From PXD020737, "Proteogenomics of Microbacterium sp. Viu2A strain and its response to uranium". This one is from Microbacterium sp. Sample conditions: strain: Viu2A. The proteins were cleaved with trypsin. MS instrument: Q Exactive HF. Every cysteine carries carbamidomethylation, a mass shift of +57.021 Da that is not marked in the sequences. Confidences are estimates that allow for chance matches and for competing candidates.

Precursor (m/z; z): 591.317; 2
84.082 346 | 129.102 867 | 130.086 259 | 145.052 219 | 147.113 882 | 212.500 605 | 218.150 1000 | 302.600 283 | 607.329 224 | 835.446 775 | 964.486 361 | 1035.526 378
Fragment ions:
147.113	y1 +K
218.150	y2 +A
607.329	b5
835.446	b7 +ID
964.486	b8 +E
1035.526	b9 +A
129.102	y1-H2O
130.086	y1-NH3
84.082	imm K-NH3
Call: REHLAIDEAK [90%]
PTMs: none | Formula: C50H84N16O17 | Calculated monoisotopic mass: 1180.6200 Da | Intensity explained: 82% | Protein match: 30S ribosomal protein S2 (rpsB, A0ACD4B1K3) | Neutral mass: 1180.619 Da